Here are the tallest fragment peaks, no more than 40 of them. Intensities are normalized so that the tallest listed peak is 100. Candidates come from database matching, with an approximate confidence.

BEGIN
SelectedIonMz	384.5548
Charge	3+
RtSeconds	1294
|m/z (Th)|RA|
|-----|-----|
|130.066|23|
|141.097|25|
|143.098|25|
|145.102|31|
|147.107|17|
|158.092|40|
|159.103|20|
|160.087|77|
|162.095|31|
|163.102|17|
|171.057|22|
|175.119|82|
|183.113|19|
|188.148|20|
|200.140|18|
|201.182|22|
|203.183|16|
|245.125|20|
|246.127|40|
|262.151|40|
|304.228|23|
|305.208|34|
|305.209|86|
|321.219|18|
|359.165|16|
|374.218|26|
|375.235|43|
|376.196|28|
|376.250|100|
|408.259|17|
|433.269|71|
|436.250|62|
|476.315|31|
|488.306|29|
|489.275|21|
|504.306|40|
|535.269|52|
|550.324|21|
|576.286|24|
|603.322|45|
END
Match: (itraq8)-AGALC(cam)LSR
Probability correct: 0.99
Alternatives: none
Formula: C41[13C]7H86N15[15N]O14S
Precursor error: -0.8 ppm
Share of listed intensity explained: 37%
From protein: Alpha-2-macroglobulin (A2M, Q7SIH1)
Position in protein: 769-776
Organism: Bos taurus
Residues the ladder does not order: none
Identified fragments: 376.25 b(1) | 175.12 y(1) | 433.27 b(2) | 535.27 y(4) | 375.24 y(3) | 262.15 y(2) | 158.09 y(1)-NH3 | 504.31 b(3) | 476.32 a(3) | 245.13 y(2)-NH3

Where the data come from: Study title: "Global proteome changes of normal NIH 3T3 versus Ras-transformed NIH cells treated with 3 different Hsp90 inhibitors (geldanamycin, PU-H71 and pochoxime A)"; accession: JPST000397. Material from Mus musculus was analysed. Digestion: trypsin. The data come from TripleTOF 5600.